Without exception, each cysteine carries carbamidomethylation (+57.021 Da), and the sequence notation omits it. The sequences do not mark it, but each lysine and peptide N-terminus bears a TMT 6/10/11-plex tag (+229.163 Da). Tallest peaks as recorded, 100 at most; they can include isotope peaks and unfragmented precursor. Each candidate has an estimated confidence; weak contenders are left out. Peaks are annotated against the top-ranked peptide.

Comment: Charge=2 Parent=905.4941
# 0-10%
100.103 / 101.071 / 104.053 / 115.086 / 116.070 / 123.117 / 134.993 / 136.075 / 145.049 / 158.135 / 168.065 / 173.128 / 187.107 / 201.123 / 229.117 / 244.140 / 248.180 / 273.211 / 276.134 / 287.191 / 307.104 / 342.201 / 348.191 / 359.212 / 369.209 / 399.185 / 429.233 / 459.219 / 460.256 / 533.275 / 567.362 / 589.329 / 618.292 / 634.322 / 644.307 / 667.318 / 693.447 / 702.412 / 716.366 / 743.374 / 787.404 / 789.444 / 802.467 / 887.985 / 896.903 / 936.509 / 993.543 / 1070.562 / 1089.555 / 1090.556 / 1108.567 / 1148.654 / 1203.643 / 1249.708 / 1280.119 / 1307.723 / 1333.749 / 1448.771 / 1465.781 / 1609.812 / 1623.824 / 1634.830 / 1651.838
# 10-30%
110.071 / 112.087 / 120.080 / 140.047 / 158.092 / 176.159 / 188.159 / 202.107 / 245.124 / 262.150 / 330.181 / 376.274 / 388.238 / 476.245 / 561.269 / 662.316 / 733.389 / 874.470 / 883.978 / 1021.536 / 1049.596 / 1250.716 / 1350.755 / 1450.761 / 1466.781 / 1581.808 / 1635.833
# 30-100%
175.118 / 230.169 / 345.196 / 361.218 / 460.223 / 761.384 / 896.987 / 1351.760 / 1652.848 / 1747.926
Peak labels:
112.09  imm R-NH3
120.08  imm F
158.09  y1-NH3
173.13  internal-TV-CO
175.12  y1
187.11  internal-VS
201.12  internal-TV
229.12  internal-LD
230.17  intact tag
244.14  y2-H2O
245.12  y2-NH3
262.15  y2
330.18  internal-IFS-H2O
342.20  internal-LLD
345.20  b1
348.19  internal-IFS
361.22  y3
429.23  internal-SLLD
459.22  y4-NH3
460.22  b2
476.25  y4
533.28  a3
561.27  b3
589.33  y5
634.32  a4
644.31  b4-H2O
662.32  b4
702.41  y6
733.39  y13(2+)
743.37  b5-H2O
761.38  b5
789.44  y7
874.47  b6
936.51  y8
993.54  a7
1021.54  b7
1049.60  y9
1090.56  b8-H2O
1108.57  b8
1148.65  y10
1203.64  b9-H2O
1249.71  y11
1350.76  y12
1465.78  y13
Top candidate: DDTTVIFSLLDVSR 99%
PTMs: only the fixed ones | Calculated monoisotopic mass: 1808.9723 Da | Intensity explained: 58% | Protein's organism: Nematostella vectensis

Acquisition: The origin of the sample is Nematostella vectensis. Sample conditions: material: decellularized mesoglea (extracellular matrix). The proteins underwent trypsin digestion. The spectra were recorded on Q Exactive.